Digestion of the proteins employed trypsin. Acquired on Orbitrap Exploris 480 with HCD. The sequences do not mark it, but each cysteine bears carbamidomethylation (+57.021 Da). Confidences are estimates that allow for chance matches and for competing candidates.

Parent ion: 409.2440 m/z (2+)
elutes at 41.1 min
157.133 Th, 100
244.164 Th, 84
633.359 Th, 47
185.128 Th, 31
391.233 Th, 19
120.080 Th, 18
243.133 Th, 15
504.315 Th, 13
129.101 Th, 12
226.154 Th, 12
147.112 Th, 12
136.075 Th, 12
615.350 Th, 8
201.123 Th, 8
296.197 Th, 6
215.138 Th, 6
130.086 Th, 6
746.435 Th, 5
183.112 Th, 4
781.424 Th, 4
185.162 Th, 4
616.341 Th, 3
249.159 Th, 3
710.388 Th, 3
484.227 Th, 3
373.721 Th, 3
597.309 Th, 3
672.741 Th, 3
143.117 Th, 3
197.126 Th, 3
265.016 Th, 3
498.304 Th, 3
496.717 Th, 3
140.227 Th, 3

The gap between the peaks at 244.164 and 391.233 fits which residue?
Gap 147.069: phenylalanine (F), residue mass 147.068.

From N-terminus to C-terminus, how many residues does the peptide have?
7 residues.

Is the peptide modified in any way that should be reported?
No modifications to list.

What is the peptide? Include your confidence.
ALELFPK - 0.99

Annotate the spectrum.
a2 (157.13), y2 (244.16), y5 (633.36), b2 (185.13), y3 (391.23), immonium F (120.08), int LE (243.13), y4 (504.32), y1-H2O (129.10), y2-H2O (226.15), y1 (147.11), y5-H2O (615.35), int LE-CO (215.14), y1-NH3 (130.09), y6 (746.44), y6++ (373.72)

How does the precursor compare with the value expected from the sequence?
By calculation the m/z is 409.2445, which means an error of -1.3 ppm.

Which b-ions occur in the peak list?
b2.

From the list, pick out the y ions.
y1, y2, y3, y4, y5 and y6.